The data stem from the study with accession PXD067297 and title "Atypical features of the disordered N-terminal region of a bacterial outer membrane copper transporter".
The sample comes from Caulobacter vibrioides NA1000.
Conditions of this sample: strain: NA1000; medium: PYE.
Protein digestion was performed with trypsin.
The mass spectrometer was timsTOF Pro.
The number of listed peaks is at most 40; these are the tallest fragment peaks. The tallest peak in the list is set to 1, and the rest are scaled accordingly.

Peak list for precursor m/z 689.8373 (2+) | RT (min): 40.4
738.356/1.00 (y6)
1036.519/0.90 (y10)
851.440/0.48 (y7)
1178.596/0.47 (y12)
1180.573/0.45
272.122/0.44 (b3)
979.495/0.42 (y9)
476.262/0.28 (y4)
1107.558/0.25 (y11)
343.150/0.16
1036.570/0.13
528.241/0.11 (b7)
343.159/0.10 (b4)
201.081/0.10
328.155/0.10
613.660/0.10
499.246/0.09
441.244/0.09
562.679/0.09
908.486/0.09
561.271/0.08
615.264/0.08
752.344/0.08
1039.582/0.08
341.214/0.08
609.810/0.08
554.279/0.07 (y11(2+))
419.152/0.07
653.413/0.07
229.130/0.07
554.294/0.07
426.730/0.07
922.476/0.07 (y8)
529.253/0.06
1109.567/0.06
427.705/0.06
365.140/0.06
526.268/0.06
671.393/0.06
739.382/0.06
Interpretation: AEAAGGAIFDGFPR, high
PTMs: none
Monoisotopic mass: 1377.6677 Da
Intensity explained: 63%
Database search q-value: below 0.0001
Protein match: Adenylate kinase (adk, B8H4F5)
Cleavage: one end was not made by the enzyme